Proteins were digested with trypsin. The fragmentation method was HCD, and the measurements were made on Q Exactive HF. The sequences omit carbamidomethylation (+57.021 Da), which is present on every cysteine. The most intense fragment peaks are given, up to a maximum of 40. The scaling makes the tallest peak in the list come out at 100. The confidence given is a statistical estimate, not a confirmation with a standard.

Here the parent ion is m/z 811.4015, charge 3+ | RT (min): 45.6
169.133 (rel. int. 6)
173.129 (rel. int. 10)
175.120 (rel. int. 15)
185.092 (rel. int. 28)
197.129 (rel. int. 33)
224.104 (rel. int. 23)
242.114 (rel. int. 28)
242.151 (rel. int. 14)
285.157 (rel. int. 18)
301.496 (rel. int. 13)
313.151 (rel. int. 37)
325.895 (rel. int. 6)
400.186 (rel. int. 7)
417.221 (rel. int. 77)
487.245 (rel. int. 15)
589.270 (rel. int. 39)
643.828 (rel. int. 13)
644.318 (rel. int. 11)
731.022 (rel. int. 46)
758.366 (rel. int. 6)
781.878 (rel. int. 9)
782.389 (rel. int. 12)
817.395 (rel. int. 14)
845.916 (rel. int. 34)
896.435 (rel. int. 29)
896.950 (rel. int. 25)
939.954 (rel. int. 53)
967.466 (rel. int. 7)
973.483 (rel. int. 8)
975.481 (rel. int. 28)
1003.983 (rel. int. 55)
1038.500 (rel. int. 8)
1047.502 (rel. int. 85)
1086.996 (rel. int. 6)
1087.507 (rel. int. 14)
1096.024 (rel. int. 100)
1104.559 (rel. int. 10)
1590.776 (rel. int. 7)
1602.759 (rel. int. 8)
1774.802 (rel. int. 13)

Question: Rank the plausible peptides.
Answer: AAVPSGASTGAFEALELRDGDQNR
Estimated confidence: 99%

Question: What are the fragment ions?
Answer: 169.133 internal-VP-CO; 175.120 y1; 185.092 internal-PS; 197.129 internal-VP; 224.104 internal-PSG-H2O; 242.114 internal-PSG; 242.151 b3; 313.151 internal-PSGA; 400.186 internal-PSGAS; 417.221 y3; 487.245 y8++; 589.270 y5; 643.828 y11++; 731.022 y21+++; 781.878 y13++; 817.395 y14++; 845.916 y15++; 896.435 y16++; 939.954 y17++; 973.483 y8; 975.481 y18++; 1003.983 y19++; 1038.500 y20-H2O++; 1047.502 y20++; 1087.507 y21-NH3++; 1096.024 y21++